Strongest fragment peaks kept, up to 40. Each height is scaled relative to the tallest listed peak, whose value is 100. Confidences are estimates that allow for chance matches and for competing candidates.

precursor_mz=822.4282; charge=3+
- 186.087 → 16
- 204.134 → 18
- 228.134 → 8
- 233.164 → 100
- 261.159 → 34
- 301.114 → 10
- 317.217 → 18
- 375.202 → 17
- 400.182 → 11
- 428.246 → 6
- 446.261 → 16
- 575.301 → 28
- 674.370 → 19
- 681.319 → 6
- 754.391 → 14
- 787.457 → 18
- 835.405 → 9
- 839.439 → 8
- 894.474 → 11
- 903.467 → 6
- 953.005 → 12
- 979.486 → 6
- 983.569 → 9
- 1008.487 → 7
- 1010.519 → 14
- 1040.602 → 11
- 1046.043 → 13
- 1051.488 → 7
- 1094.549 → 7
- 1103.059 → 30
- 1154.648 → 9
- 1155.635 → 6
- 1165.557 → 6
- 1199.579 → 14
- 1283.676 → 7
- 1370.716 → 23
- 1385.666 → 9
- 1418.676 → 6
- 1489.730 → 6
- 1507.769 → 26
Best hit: FLNADVQGIHSENGPVLVEELGK
How sure: 0.99
Close rivals: none close
Precursor mass error: +1.2 ppm; Intensity explained: 87%; Protein: OTU domain-containing protein 4 (OTUD4, Q01804); Observed mass: 2464.263 Da
Annotation:
- 186.087 → 16 "int NA"
- 204.134 → 18 "y2"
- 228.134 → 8 "int LN"
- 233.164 → 100 "a2"
- 261.159 → 34 "b2"
- 301.114 → 10 "int NAD"
- 317.217 → 18 "y3"
- 375.202 → 17 "b3"
- 400.182 → 11 "int NADV"
- 428.246 → 6 "y4-H2O"
- 446.261 → 16 "y4"
- 575.301 → 28 "y5"
- 674.370 → 19 "y6"
- 681.319 → 6 "none"
- 754.391 → 14 "y14(2+)"
- 787.457 → 18 "y7"
- 835.405 → 9 "none"
- 839.439 → 8 "y16(2+)"
- 894.474 → 11 "y17-H2O(2+)"
- 903.467 → 6 "y17(2+)"
- 953.005 → 12 "y18(2+)"
- 979.486 → 6 "none"
- 983.569 → 9 "y9"
- 1008.487 → 7 "none"
- 1010.519 → 14 "b19(2+)"
- 1040.602 → 11 "y10"
- 1046.043 → 13 "y20(2+)"
- 1051.488 → 7 "none"
- 1094.549 → 7 "y21-NH3(2+)"
- 1103.059 → 30 "y21(2+)"
- 1154.648 → 9 "y11"
- 1155.635 → 6 "none"
- 1165.557 → 6 "b11-NH3"
- 1199.579 → 14 "none"
- 1283.676 → 7 "y12"
- 1370.716 → 23 "y13"
- 1385.666 → 9 "none"
- 1418.676 → 6 "none"
- 1489.730 → 6 "none"
- 1507.769 → 26 "y14"

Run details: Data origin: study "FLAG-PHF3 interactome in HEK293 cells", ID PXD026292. Taxonomy: Homo sapiens. Experimental condition: strain: HEK293T; material: cells (anti-FLAG immunoprecipitate); time: 48 h after transfection; extract: glycine eluate, trypsin digest. Proteins were proteolysed with trypsin. Fragmentation by HCD; spectra measured on Q Exactive.